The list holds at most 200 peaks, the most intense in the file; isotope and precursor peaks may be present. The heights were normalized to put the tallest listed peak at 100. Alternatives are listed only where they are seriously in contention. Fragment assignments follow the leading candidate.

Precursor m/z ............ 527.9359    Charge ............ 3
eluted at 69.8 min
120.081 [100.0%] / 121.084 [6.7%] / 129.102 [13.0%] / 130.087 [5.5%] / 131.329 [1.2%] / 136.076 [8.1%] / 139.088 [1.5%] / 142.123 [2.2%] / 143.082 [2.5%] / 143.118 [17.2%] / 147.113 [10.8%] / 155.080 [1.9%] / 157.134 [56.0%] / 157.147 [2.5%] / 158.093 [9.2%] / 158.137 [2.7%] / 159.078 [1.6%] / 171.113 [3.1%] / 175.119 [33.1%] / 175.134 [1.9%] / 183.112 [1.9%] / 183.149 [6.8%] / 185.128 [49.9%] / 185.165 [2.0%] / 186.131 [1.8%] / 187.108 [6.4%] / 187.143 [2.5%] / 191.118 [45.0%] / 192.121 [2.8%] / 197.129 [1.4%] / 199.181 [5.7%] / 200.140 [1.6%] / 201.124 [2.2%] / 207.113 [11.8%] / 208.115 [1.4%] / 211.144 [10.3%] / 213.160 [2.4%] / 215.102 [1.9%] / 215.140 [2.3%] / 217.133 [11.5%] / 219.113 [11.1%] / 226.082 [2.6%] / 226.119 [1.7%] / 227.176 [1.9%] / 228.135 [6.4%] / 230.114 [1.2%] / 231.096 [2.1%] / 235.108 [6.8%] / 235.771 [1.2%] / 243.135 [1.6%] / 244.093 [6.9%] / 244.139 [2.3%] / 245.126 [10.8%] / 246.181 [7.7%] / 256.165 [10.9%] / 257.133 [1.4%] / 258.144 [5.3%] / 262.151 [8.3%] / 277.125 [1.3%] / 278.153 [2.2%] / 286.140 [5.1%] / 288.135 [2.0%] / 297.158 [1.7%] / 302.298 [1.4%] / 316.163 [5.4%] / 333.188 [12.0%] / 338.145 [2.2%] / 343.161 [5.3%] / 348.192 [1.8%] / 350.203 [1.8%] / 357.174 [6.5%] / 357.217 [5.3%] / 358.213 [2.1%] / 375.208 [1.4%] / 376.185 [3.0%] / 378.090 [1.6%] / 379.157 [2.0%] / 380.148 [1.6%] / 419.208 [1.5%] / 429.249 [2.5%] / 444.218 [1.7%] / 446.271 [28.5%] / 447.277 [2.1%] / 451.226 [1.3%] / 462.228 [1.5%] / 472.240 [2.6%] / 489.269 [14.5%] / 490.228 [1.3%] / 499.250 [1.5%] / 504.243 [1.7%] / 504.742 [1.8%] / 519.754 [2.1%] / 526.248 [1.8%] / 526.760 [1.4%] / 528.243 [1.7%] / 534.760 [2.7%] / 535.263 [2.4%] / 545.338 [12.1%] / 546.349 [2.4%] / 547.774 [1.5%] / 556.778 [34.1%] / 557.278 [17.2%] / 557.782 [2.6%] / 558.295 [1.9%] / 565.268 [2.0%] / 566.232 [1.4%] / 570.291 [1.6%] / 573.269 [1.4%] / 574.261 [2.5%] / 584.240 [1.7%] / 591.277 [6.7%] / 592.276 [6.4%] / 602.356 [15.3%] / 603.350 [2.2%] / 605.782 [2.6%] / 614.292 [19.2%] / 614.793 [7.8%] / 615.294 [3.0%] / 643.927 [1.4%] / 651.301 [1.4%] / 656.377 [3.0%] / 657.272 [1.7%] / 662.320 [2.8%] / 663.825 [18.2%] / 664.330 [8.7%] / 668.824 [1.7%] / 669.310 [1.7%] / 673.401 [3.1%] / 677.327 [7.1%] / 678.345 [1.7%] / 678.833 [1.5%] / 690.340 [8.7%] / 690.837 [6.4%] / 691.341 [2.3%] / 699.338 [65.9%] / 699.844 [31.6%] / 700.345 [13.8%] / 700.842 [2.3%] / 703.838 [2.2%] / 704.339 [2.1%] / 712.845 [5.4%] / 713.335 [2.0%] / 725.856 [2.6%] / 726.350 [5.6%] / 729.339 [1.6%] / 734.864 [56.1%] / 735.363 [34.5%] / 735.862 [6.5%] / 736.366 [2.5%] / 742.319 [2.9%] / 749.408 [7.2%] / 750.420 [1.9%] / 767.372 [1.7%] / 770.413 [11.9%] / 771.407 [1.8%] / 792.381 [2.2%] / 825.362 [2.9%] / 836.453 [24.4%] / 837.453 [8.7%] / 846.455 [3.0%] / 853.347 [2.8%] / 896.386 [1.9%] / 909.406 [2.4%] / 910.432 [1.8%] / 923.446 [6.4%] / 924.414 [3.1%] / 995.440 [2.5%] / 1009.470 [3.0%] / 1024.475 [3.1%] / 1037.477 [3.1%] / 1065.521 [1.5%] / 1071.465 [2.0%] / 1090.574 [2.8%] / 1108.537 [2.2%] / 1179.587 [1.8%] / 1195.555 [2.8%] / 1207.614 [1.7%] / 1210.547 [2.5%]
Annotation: 175.119: y1, 262.151: y2, 333.188: y3, 446.271: y4, 545.338: y5, 673.401: y6, 1090.574: y10, 614.292: y11++, 663.825: y12++, 699.338: y13++, 734.864: y14++, 185.128: b2, 256.165: b3, 909.406: b9, 1037.477: b10, 158.093: y1-NH3, 244.139: y2-H2O, 245.126: y2-NH3, 316.163: y3-NH3, 429.249: y4-NH3, 656.377: y6-NH3, 770.413: y7-NH3, 451.226: y8-NH3++, 1210.547: y11-NH3, 605.782: y11-NH3++, 690.340: y13-H2O++, 725.856: y14-H2O++, 726.350: y14-NH3++, 157.134: a2, 1009.470: a10, 143.082: internal AA, 143.118: internal AV-CO, 159.078: internal AS, 171.113: internal AV, 185.165: internal VL-CO, 200.140: internal QV-CO, 213.160: internal VL, 228.135: internal QV, 379.157: internal AAVD[Cation:Na], 158.137: a2 isotope, 186.131: b2 isotope, 447.277: y4 isotope, 614.793: y11++ isotope, 615.294: y11++ 2nd isotope, 664.330: y12++ isotope, 690.837: y13-H2O++ isotope, 691.341: y13-H2O++ 2nd isotope, 699.844: y13++ isotope, 700.345: y13++ 2nd isotope, 700.842: y13++ 3rd isotope, 735.363: y14++ isotope, 735.862: y14++ 2nd isotope, 736.366: y14++ 3rd isotope
Best candidate: LAAVDATMNQVLASR + a sodium ion in place of a proton (+21.982 Da) (site open)
Reliability: fairly confident, 90%
Source protein: Protein disulfide-isomerase A6 (Pdia6, Q3TML0); Residues: 222-236; Taxon: Mus musculus; Precursor neutral mass: 1580.786 Da

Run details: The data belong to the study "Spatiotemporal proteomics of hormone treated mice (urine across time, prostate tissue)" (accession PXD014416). Sample origin: Mus musculus. Experimental condition: material: prostate; treatment: untreated; time: 8 weeks. The proteins were cleaved with trypsin. Mass spectrometer Q Exactive, fragmentation HCD.